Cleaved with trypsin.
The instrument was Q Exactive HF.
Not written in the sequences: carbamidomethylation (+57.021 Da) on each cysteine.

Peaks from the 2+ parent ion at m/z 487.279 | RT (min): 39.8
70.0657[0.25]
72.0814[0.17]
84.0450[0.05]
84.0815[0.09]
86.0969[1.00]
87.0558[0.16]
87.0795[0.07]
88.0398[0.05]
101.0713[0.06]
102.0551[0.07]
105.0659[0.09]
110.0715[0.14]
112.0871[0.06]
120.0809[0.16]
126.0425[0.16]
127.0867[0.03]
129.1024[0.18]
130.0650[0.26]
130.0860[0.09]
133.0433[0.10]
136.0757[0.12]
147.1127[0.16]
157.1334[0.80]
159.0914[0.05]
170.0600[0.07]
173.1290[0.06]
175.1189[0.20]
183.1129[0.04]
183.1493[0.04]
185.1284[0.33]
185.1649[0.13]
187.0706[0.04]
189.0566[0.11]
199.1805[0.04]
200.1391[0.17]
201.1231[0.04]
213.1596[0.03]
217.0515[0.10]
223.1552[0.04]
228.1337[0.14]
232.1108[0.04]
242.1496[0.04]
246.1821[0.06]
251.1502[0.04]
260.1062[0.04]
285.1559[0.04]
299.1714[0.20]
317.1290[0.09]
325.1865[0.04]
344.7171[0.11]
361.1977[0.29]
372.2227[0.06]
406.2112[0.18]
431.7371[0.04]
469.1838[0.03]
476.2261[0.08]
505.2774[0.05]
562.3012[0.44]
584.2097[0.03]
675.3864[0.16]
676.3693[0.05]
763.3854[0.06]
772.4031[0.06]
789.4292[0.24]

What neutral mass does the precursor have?
972.543 Da [(m/z − 1.00728) × 2].

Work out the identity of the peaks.
y1+ +K (147.1127), y2+ +V (246.1821), y3+ +C (406.2112), y4+ +V (505.2774), y5+ +G (562.3012), y6+ +L (675.3864), y7+ +N (789.4292), b2+ +AL (185.1284), b3+ +N (299.1714), y1-H2O+ (129.1024), y1-NH3+ (130.0860), y7-NH3+ (772.4031), a2+ (157.1334), int. LN-CO (200.1391), int. LN (228.1337), int. VC-CO (232.1108), int. VC (260.1062), int. NLG (285.1559), int. GVC (317.1290), Imm-V (72.0814), Imm-K-NH3 (84.0815), Imm-L/I (86.0969), Imm-N (87.0558), Imm-C(cam) (133.0433)

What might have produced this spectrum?
1) ALNLGVCVK (confidence 99%)

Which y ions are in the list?
y1, y2, y3, y4, y5, y6 and y7.